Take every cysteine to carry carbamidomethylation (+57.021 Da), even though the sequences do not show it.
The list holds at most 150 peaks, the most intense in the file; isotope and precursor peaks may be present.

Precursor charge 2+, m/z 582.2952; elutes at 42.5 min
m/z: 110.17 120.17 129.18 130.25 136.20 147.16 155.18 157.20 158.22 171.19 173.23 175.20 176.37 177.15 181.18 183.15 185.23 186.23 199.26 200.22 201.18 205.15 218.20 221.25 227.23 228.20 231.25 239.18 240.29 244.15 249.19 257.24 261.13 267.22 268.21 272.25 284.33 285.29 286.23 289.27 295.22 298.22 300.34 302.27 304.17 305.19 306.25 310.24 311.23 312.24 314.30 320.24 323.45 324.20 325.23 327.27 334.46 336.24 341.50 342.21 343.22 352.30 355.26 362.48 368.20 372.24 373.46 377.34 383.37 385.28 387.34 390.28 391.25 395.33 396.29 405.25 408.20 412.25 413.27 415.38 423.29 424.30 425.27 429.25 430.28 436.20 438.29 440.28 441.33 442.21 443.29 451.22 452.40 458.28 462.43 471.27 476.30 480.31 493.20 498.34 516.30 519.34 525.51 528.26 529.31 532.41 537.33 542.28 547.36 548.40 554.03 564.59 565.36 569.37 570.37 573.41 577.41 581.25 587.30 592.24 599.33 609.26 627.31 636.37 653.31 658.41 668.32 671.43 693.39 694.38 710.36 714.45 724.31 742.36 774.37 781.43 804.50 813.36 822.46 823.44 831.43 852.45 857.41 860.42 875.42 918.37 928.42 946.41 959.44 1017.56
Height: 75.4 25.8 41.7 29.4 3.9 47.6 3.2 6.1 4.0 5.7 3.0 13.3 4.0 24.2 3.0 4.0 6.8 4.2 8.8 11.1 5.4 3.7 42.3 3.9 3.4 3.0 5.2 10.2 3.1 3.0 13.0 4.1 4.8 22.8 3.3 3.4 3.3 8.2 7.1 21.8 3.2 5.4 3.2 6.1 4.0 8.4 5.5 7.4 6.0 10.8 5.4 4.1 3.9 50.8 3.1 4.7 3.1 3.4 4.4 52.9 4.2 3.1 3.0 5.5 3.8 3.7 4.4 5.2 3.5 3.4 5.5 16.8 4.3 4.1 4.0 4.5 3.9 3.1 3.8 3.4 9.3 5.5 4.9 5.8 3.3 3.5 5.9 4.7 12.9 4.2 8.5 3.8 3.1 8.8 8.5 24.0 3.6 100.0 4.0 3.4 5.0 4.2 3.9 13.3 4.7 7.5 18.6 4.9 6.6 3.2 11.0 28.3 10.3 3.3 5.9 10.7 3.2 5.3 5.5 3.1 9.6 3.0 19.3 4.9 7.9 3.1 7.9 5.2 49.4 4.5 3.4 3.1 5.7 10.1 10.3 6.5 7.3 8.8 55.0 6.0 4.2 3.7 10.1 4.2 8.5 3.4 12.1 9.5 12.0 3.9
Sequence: GFHEGVFTAAK (99%)
Formula: C54H78N14O15 | Calculated monoisotopic mass: 1162.5771 Da | Mass error: -1.1 ppm | Explained intensity: 57% | Bonds covered: 10 of 10 | Residues the ladder does not order: none
Explained peaks:
- 147.16: y1
- 218.20: y2
- 289.27: y3
- 390.28: y4
- 537.33: y5
- 636.37: y6
- 693.39: y7
- 822.46: y8
- 959.44: y9
- 480.31: y9^2
- 554.03: y10^2
- 205.15: b2
- 342.21: b3
- 471.27: b4
- 528.26: b5
- 627.31: b6
- 774.37: b7
- 875.42: b8
- 946.41: b9
- 1017.56: b10
- 129.18: y1-H2O
- 200.22: y2-H2O
- 372.24: y4-H2O
- 519.34: y5-H2O
- 804.50: y8-H2O
- 324.20: b3-H2O
- 857.41: b8-H2O
- 928.42: b9-H2O
- 177.15: a2
- 443.29: a4
- 599.33: a6
- 573.41: precursor-H2O^2
- 110.17: imm H
- 120.17: imm F
- 391.25: y4+i
- 529.31: b5+i
- 694.38: y7+i
- 823.44: y8+i

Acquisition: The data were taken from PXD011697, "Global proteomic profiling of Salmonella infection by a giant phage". Organism(s): Salmonella phage SPN3US. Experimental condition: material: cells; medium: M9CA medium with glucose. The protease here was trypsin. Analysis was carried out on Orbitrap Fusion Lumos. Expect fragment mass errors of up to 0.5 m/z.